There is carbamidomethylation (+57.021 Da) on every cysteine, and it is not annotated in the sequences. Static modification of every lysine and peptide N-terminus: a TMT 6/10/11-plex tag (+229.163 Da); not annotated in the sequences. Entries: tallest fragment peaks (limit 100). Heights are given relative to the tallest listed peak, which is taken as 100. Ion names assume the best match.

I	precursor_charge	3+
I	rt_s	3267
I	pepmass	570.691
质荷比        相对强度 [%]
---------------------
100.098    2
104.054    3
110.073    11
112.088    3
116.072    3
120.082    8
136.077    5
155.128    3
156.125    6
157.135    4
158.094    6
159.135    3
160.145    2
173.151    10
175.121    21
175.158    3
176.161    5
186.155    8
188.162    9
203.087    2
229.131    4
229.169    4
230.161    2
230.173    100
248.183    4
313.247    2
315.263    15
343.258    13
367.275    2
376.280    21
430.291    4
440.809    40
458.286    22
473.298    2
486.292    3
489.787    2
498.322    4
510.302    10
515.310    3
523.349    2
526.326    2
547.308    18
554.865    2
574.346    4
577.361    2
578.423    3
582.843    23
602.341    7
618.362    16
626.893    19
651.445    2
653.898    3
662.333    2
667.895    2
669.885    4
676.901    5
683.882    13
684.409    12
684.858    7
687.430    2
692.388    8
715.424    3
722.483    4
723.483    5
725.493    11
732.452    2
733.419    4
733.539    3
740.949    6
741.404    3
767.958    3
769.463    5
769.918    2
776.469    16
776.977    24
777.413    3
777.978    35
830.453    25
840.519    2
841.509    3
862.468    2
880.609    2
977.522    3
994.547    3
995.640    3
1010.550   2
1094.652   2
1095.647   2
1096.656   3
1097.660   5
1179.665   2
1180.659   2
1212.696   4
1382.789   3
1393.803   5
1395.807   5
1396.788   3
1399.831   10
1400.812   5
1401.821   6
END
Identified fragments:
120.082  Imm-F
230.173  cleaved tag
315.263  a_1
343.258  b_1
367.275  y_2^2+
376.280  y_1
430.291  a_2
440.809  y_3^2+
458.286  b_2
498.322  y_4^2+
515.310  b_3
554.865  y_5^2+
574.346  a_4
602.341  b_4
626.893  y_7^2+
667.895  b_8^2+
684.409  y_8^2+
687.430  a_5
715.424  b_5
733.539  y_2
830.453  b_6
880.609  y_3
977.522  b_7
995.640  y_4
Sequence: IDGSLDFKK
Conf.: 99%
Next best: none close
Modifications: only the fixed ones | Formula: C70[13C]12H135N14[15N]3O21 | Calculated mass: 1709.0332 Da | Intensity explained: 42% | Bonds covered: 8 of 8 | Protein match: Fibrinogen gamma chain (Fgg, Q8VCM7) | Residues: 223-231 | Neutral mass: 1709.051 Da | Residues whose order the peaks leave open: none

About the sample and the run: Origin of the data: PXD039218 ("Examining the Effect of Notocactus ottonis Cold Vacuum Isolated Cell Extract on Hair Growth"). Skin proteins extracted, FASP trypsin digestion, TMT 10-plex labelling, basic pH reversed-phase stage-tip fractionation into 12 fractions, LC-MS/MS on Q Exactive. Sample conditions: organism: Mus musculus; material: skin; treatment: vehicle (propylene glycol, ethanol, water); time: 1 week; fraction: 4. Enzyme used for proteolysis: trypsin. Fragmentation was carried out by HCD, with Q Exactive as the instrument.